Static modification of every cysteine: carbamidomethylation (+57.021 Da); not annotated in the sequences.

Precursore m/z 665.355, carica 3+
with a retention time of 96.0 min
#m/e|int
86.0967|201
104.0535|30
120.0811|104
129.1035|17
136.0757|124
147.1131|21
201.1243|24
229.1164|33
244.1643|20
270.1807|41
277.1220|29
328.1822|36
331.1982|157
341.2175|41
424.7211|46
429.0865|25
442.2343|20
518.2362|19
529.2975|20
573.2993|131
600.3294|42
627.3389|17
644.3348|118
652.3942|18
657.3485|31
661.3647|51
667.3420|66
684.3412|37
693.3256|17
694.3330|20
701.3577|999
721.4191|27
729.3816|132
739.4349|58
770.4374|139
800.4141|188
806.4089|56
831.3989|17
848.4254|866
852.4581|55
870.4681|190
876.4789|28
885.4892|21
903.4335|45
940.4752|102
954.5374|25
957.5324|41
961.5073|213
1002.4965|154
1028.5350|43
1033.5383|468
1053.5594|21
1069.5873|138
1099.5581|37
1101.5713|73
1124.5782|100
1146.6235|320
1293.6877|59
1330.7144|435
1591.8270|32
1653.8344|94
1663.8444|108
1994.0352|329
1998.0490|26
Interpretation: LGVAPLTSMYLFGANQPSK
Match probability: 0.99
Formula: C91H144N22O26S | Calculated monoisotopic mass: 1993.0343 Da | Explained intensity: 70% | Bond coverage: 12 of 18 | Measured neutral mass: 1993.043 Da | Order taken from the database: L1-V3, P5-T7, N15-Q16, P17-S18
Annotated peaks: 147.1131 [y1 +K], 331.1982 [y3 +PS], 573.2993 [y5 +NQ], 644.3348 [y6 +A], 701.3577 [y7 +G], 848.4254 [y8 +F], 424.7211 [y8²⁺], 961.5073 [y9 +L], 1124.5782 [y10 +Y], 1653.8344 [y15], 270.1807 [b3 +LGV], 341.2175 [b4 +A], 652.3942 [b7 +PLT], 739.4349 [b8 +S], 870.4681 [b9 +M], 1033.5383 [b10 +Y], 1146.6235 [b11 +L], 1293.6877 [b12 +F], 1663.8444 [b16], 129.1035 [y1-H2O], 442.2343 [y4-NH3], 684.3412 [y7-NH3], 831.3989 [y8-NH3], 721.4191 [b8-H2O], 852.4581 [b9-H2O], 1994.0352 [precursor], 693.3256 [PLTSMY internal], 86.0967 [L/I immonium], 104.0535 [M immonium], 120.0811 [F immonium], 136.0757 [Y immonium]

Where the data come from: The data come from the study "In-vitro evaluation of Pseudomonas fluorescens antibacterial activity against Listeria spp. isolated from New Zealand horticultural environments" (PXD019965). This sample is of Pseudomonas fluorescens origin. Pseudomonas fluorescens isolates from an apple packhouse that inhibit Listeria on solid media were profiled by whole-cell lysate proteomics to compare secretion system proteins, especially the type VI secretion system, among strains. Four strains were analysed. Conditions of this sample: material: cells; medium: BHI broth; time: 24 h growth; extract: whole-cell lysate, tryptic digest. Digestion protease: trypsin. Instrument for these spectra: TripleTOF 6600.